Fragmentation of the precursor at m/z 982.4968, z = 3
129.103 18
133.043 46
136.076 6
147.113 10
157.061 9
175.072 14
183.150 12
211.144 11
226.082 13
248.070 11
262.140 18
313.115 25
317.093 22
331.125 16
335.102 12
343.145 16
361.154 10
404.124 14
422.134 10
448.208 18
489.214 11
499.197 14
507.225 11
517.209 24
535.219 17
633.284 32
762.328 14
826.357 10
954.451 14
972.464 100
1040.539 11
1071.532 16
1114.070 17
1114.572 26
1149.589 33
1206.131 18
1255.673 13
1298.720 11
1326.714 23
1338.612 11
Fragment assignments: 147.113: y1, 262.140: y2, 448.208: y4, 633.284: y6, 762.328: y7, 972.464: y9, 1071.532: y10, 1040.539: y20++, 1114.070: y21++, 1149.589: y22++, 1206.131: y23++, 175.072: b2, 335.102: b3, 422.134: b4, 535.219: b5, 1338.612: b12, 129.103: y1-H2O, 954.451: y9-H2O, 157.061: b2-H2O, 317.093: b3-H2O, 404.124: b4-H2O, 517.209: b5-H2O, 507.225: a5, 183.150: internal PL-CO, 211.144: internal PL, 248.070: internal SC(cam), 343.145: internal C(cam)SL-H2O, 361.154: internal C(cam)SL, 133.043: immonium C(cam), 1114.572: y21++ 13C
Ranked matches: {"SSC(cam)SLIAFNSDRPGVLGIVPLEGQGEDK": 0.99}
PTMs: carbamidomethylation on C3
Elemental formula: C126H205N35O44S
Theoretical neutral mass: 2944.4600 Da
Precursor mass error: +2.9 ppm
Intensity explained: 81%
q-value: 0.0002
From protein: Coronin (CORO7, F7ALQ9)
Order not fixed by the main ion series: N9-R12, P13-I18, P20-L21, G23-Q24, G25-E26

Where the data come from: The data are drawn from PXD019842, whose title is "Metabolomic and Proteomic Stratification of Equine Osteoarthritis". The sample was obtained from Equus caballus. Recorded for this sample: material: synovial fluid; extract: ProteoMiner depleted. The peptides result from digestion with trypsin. Recorded on Q Exactive.